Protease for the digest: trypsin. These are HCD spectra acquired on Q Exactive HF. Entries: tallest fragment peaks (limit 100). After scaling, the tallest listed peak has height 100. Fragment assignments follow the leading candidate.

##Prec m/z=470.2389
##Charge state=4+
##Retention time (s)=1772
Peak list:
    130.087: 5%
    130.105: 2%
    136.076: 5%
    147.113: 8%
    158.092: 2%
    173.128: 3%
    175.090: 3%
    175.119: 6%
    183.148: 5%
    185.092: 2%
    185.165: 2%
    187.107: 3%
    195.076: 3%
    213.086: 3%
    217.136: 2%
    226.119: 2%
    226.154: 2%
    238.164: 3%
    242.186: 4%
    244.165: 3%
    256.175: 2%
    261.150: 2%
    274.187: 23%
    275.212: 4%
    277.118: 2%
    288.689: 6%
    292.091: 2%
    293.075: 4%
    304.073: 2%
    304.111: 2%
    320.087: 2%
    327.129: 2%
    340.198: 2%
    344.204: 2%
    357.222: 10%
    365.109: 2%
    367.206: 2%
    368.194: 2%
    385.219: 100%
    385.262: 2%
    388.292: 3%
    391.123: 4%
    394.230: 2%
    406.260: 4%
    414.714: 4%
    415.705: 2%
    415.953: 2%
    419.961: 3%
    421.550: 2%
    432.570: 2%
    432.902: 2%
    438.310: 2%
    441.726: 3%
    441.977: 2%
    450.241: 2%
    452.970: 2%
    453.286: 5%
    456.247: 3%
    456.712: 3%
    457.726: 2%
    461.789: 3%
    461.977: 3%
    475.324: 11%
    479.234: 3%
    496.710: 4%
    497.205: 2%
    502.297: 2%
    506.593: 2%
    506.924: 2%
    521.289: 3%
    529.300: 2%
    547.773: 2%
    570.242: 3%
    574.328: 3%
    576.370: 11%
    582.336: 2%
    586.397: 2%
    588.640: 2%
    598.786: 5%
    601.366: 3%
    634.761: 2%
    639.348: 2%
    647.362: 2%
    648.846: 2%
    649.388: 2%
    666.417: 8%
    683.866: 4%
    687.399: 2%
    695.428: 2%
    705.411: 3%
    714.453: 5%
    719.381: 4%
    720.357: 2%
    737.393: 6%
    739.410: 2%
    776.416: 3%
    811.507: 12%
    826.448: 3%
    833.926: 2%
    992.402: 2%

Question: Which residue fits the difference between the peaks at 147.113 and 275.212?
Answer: Gap 128.099: lysine (K), residue mass 128.095.

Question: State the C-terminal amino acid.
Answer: Lysine, symbol K.

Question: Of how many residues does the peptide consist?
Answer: The peptide has 17 residues.

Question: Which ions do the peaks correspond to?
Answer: 130.09 is y1-NH3, 147.11 is y1, 195.08 is b2-NH3, 238.16 is y4^2+, 275.21 is y2, 288.69 is y5^2+, 327.13 is b3, 344.20 is y6-H2O^2+, 388.29 is y3, 394.23 is y10^3+, 432.57 is y11^3+, 432.90 is y11^3+ iso1, 441.73 is y16^4+, 441.98 is y16^4+ iso1, 456.25 is y12^3+, 475.32 is y4, 576.37 is y5, 582.34 is y10-NH3^2+, 588.64 is y16^3+, 639.35 is y11-H2O^2+, 683.87 is y12^2+, 687.40 is y6-H2O, 705.41 is y6, 719.38 is y13^2+, 776.42 is y14^2+, 833.93 is y15^2+

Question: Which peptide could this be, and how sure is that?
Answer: NPDNAADRTAFETSLKK (almost certain)